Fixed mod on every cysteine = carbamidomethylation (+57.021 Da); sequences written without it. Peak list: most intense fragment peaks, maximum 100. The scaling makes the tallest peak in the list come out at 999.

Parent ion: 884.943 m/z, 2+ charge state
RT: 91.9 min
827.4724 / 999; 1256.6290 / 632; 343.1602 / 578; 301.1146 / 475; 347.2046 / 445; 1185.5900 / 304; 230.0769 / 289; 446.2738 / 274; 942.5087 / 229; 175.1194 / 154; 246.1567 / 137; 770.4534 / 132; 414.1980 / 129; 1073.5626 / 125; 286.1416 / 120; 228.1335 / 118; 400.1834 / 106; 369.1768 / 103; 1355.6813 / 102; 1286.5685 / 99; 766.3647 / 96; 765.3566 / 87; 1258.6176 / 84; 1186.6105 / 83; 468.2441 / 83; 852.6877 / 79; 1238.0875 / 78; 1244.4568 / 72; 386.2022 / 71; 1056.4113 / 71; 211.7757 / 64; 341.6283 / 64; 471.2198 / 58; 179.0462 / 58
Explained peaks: {"228.1335": "b2", "230.0769": "int(ND)", "246.1567": "y2", "286.1416": "int(DAV)", "301.1146": "int(NDA)", "343.1602": "b3", "347.2046": "y3", "386.2022": "a4", "400.1834": "int(NDAV)", "414.1980": "b4", "446.2738": "y4", "770.4534": "y7", "827.4724": "y8", "942.5087": "y9", "1185.5900": "y11", "1256.6290": "y12", "1355.6813": "y13"}
Assignment: INDAVANEDGPQVVTGR[Methyl] [0.70]

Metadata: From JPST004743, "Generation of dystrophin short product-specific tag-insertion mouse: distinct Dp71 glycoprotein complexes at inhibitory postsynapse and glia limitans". Taxon: Mus musculus. Protease used: trypsin. Setup: Q Exactive, HCD.